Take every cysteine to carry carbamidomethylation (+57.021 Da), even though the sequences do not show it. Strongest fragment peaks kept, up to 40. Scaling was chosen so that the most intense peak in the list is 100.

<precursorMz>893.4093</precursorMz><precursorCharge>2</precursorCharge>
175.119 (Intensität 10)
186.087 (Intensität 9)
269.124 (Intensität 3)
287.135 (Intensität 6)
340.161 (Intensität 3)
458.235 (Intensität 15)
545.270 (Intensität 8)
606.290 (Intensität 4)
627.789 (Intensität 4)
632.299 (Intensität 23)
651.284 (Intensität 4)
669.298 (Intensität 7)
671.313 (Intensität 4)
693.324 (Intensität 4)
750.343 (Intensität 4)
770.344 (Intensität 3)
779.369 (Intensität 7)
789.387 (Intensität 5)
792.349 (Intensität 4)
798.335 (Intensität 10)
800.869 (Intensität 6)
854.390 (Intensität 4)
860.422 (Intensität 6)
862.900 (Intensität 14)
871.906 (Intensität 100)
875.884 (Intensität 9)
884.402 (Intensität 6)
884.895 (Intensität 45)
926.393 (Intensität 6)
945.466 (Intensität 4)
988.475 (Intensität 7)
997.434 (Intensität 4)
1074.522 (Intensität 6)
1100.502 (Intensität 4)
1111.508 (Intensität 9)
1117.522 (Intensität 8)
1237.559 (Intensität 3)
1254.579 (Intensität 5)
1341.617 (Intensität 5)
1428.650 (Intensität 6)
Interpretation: GQTASSHEQAR(cit)SSPGER
Assignment confidence: fairly confident
Formula: C69H112N26O30
Mass error: +0.2 ppm
Intensity explained: 59%
Cleavages seen: 13 of 16
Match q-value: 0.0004
Protein match: Filaggrin (FLG, P20930)
Position in protein: 367-383
Precursor neutral mass: 1784.804 Da
Interpreted peaks:
884.895	parent-NH3²⁺
632.299	y6
458.235	y4
798.335	b8
175.119	y1
186.087	b2
545.270	y5
1117.522	y10
988.475	y9
669.298	b7
884.402	parent-H2O²⁺
926.393	b9
860.422	y8
287.135	b3
800.869	y15²⁺
1428.650	y13
1341.617	y12
789.387	y7
1254.579	y11
1100.502	y10-NH3
627.789	y11²⁺
997.434	b10
792.349	y15-NH3²⁺
651.284	b7-H2O
750.343	y14²⁺
671.313	y12²⁺
1237.559	y11-NH3
340.161	b4-H2O
770.344	a8
269.124	b3-H2O

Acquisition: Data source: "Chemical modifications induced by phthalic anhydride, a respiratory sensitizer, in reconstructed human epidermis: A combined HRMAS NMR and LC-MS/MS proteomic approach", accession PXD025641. This sample is of Homo sapiens origin. Proteins precipitated with ammonium acetate in methanol, reduced with DTT, alkylated with iodoacetamide, trypsin digested; C18 nanoLC (160 min gradient), Orbitrap with HCD fragmentation, data-dependent MS/MS. Conditions of this sample: material: reconstructed human epidermis. Proteins were subjected to digestion with trypsin. Measured on Q Exactive HF.